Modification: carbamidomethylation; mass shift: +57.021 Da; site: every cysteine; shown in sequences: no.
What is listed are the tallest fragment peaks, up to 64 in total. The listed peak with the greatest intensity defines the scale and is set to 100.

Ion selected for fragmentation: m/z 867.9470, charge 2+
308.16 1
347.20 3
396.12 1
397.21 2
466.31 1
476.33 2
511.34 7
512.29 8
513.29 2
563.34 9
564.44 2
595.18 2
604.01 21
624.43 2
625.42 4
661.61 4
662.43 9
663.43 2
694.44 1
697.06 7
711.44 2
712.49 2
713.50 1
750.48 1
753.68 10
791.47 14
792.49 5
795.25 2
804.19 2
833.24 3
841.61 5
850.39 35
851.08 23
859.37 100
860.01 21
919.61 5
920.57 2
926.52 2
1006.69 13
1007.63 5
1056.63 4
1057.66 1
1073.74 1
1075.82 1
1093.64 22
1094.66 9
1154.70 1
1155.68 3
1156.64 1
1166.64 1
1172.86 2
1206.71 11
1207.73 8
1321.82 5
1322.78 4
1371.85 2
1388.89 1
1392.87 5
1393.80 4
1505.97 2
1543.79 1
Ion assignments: {"y3": 347.20, "y4": 476.33, "b5-H2O": 511.34, "b5-NH3": 512.29, "b5-NH3 isotope": 513.29, "y5": 563.34, "y5 isotope": 564.44, "y11 2+": 604.01, "b6-H2O": 624.43, "b6-NH3": 625.42, "y12 2+": 661.61, "y6": 662.43, "y6 isotope": 663.43, "y13 2+": 697.06, "b7-H2O": 711.44, "y14 2+": 753.68, "y7": 791.47, "y7 isotope": 792.49, "y15 2+": 804.19, "precursor-H2O 2+": 859.37, "y8": 919.61, "y8 isotope": 920.57, "y9": 1006.69, "y9 isotope": 1007.63, "b10-NH3": 1056.63, "b10-NH3 isotope": 1057.66, "y10": 1093.64, "y10 isotope": 1094.66, "b11-H2O": 1154.70, "b11-NH3": 1155.68, "b11-NH3 isotope": 1156.64, "y11": 1206.71, "y11 isotope": 1207.73, "y12": 1321.82, "y12 isotope": 1322.78, "y13": 1392.87, "y13 isotope": 1393.80}
Proposed peptides:
#1 QTIADLSSKEVSEATR (confidence 99%)
Mods: none
Calculated mass: 1733.8796 Da
Error: -0.1 ppm
Share of listed intensity explained: 73%
Protein: Triosephosphate isomerase (tpiA, A6QF83)
Protein positions: 194-209
Organism: Staphylococcus aureus
Observed mass: 1733.879 Da
Order not fixed by the main ion series: A14-R16

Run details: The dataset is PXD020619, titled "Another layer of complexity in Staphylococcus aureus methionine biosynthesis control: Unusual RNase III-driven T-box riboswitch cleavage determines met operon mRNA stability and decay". In terms of species, the sample is from Staphylococcus aureus subsp. aureus str. Newman. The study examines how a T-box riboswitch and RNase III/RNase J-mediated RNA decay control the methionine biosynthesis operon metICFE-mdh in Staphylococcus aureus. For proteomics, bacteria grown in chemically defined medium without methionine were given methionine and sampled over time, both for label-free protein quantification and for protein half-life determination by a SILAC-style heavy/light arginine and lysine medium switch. Sample conditions: strain: Newman; material: cells; medium: chemically defined medium without methionine; treatment: methionine addition after methionine deprivation; dose: 10 mM methionine. Enzyme used for proteolysis: trypsin. MS2 resolution: low (0.5 m/z tolerance).